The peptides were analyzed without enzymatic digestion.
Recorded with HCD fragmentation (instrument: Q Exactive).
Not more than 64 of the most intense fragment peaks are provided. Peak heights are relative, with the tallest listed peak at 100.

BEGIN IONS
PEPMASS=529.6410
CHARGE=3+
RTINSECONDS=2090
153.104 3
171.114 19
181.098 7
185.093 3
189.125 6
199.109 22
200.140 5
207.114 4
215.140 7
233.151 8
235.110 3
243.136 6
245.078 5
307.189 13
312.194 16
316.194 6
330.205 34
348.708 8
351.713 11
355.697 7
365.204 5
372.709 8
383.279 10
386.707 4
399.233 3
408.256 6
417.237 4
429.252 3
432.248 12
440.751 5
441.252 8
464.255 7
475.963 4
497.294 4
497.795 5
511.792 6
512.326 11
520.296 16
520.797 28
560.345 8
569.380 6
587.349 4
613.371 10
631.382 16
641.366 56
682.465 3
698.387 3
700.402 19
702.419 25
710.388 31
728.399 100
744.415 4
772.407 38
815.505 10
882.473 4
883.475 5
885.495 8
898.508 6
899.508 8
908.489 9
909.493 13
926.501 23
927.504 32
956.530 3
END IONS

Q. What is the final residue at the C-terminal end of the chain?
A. Aspartate (D)

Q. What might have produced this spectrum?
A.
1. LEREIMLAAKKGLD: secure

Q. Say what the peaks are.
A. internal GL = 171.11, internal AK = 200.14, a2 = 215.14, b2 = 243.14, y6-H2O++ = 307.19, y6++ = 316.19, y7++ = 351.71, b6++ = 386.71, b3 = 399.23, y8++ = 408.26, y4 = 432.25, y5 = 560.35, y6-H2O = 613.37, y6 = 631.38, b5 = 641.37, y7 = 702.42, a6 = 744.42, b6 = 772.41, y8 = 815.51, b7 = 885.50, b8 = 956.53

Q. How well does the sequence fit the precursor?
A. The theoretical value, m/z 529.6360, yields a relative error of +9.4 ppm.

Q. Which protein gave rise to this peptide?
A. Cytochrome c oxidase subunit 5B, mitochondrial (COX5B, P10606), residues 47 to 60.